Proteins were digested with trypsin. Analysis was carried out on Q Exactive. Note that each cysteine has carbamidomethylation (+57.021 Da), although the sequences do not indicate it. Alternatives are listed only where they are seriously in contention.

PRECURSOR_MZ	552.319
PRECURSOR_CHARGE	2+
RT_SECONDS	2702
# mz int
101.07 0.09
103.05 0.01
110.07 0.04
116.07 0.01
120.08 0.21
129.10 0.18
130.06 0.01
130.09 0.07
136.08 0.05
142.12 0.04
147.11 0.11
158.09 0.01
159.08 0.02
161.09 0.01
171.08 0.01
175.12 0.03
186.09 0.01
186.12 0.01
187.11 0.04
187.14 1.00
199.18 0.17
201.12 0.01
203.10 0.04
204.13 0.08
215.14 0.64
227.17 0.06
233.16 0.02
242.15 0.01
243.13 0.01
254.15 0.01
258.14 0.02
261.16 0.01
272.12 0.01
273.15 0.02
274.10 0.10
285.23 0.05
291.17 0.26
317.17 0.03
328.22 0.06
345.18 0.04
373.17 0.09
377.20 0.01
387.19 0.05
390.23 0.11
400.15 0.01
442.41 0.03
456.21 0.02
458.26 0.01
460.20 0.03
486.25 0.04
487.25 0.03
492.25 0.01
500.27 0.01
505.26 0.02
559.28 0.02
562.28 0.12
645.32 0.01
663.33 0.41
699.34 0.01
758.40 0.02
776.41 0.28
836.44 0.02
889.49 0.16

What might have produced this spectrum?
TLIITGDVSGK (99%)

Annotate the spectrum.
- y1-18, 129.10
- y1-17, 130.09
- y1, 147.11
- int. TG, 159.08
- y2-18, 186.12
- y2-17, 187.11
- a2, 187.14
- int. LI-28, 199.18
- y2, 204.13
- b2, 215.14
- int. LI, 227.17
- int. GDV, 272.12
- y3-18, 273.15
- int. TGD, 274.10
- y3, 291.17
- b3, 328.22
- int. TGDV, 373.17
- int. ITGD, 387.19
- y4, 390.23
- y5-18, 487.25
- y5, 505.26
- y6, 562.28
- y7-18, 645.32
- y7, 663.33
- y8-18, 758.40
- y8, 776.41
- y9, 889.49

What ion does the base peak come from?
m/z 187.14, ion a2, the first 2 residues (TL), charge 1+, minus CO.